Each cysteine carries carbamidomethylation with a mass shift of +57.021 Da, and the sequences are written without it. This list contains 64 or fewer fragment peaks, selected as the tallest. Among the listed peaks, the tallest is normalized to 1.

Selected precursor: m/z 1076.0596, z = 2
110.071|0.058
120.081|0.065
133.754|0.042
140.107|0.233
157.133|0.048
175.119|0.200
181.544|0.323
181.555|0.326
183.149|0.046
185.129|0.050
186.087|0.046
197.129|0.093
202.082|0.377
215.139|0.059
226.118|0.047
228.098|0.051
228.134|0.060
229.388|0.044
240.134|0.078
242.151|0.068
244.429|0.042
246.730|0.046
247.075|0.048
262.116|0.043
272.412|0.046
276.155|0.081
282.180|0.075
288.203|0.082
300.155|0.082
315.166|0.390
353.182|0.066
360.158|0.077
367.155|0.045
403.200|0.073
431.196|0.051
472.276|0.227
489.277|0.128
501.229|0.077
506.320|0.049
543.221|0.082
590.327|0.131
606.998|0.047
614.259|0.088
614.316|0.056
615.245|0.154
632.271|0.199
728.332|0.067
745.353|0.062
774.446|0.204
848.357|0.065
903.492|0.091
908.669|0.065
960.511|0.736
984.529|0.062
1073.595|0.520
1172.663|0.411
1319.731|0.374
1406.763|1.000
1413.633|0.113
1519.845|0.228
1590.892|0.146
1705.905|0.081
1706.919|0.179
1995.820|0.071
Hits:
#1 SNLMDAISFVLGEK(+56.03)TSNLR - 0.90
Modified residues: propionylation on K14
Error: +0.2 ppm
Matched intensity: 67%
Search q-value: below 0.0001
Protein match: Structural maintenance of chromosomes protein 1A (SMC1A, Q14683)
Neutral mass: 2150.105 Da
Fragment ions: 120.081 F immonium; 157.133 internal AI-CO; 175.119 y1; 185.129 internal AI; 202.082 b2; 228.134 internal NL; 247.075 internal MD; 288.203 y2; 300.155 internal DAI; 315.166 b3; 360.158 internal LMD; 431.196 internal LMDA; 489.277 y4; 543.221 b5-H2O; 590.327 y5; 614.259 b6-H2O; 615.245 b6-NH3; 632.271 b6; 728.332 b7-NH3; 745.353 b7; 774.446 y6; 903.492 y7; 960.511 y8; 1073.595 y9; 1172.663 y10; 1319.731 y11; 1406.763 y12; 1519.845 y13; 1590.892 y14; 1705.905 y15

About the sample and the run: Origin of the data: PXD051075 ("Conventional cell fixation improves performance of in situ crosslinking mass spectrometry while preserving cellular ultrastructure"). The study covers Escherichia coli and Homo sapiens. Sample details: strain: A549; material: cells; treatment: 4% formaldehyde fixation; dose: 1 mM labeling reagent; time: 30 min labeling; medium: Ham's F-12K with 10% FBS. The peptides come from proteins digested with trypsin. The spectra come from Orbitrap Eclipse, and fragmentation was by HCD.